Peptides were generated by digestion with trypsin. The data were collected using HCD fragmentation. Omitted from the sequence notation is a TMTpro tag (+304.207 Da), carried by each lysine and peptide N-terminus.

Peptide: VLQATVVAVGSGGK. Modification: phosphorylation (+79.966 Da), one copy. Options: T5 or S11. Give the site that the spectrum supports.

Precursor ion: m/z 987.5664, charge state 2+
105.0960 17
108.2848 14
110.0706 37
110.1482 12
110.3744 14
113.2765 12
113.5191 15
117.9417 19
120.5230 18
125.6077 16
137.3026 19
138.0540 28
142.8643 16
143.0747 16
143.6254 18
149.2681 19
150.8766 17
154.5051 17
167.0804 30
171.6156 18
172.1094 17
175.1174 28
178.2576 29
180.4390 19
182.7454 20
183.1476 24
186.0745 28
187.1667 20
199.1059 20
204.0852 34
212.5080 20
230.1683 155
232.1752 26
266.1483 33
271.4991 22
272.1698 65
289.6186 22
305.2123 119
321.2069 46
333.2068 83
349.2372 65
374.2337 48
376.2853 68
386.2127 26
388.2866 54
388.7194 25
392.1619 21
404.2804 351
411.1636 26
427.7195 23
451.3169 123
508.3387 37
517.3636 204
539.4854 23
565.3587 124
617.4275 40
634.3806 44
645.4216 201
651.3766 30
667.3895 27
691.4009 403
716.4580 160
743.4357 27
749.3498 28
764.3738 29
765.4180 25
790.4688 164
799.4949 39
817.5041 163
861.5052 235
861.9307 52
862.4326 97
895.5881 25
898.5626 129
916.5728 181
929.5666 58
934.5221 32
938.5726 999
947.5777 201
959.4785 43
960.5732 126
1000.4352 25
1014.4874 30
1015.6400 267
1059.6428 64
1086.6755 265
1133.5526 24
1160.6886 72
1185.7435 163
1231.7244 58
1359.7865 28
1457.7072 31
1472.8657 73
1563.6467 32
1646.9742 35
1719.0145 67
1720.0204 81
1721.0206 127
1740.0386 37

The location is S11: VLQATVVAVGS(ph)GGK. The assignment to S11 agrees with b_6 at 916.5728, b_7 at 1015.6400 and b_8 at 1086.6755, while the assignment to T5 does not.

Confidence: confident, 99%
Marked peaks:
ion	m/z
intact tag	305.2123
a_1	376.2853
b_1	404.2804
y_1	451.3169
y_2	508.3387
b_2	517.3636
y_3	565.3587
a_3	617.4275
y_4-H3PO4	634.3806
b_3	645.4216
y_5-H3PO4	691.4009
b_4	716.4580
y_6-H3PO4	790.4688
b_5-H2O	799.4949
b_5	817.5041
y_7-H3PO4	861.5052
b_6-H2O	898.5626
b_6	916.5728
precursor-H3PO4++	938.5726
y_7	959.4785
y_8-H3PO4	960.5732
b_7	1015.6400
y_9-H3PO4	1059.6428
b_8	1086.6755
y_10-H3PO4	1160.6886
b_9	1185.7435
y_11-H3PO4	1231.7244
y_12-H3PO4	1359.7865
y_13-H3PO4	1472.8657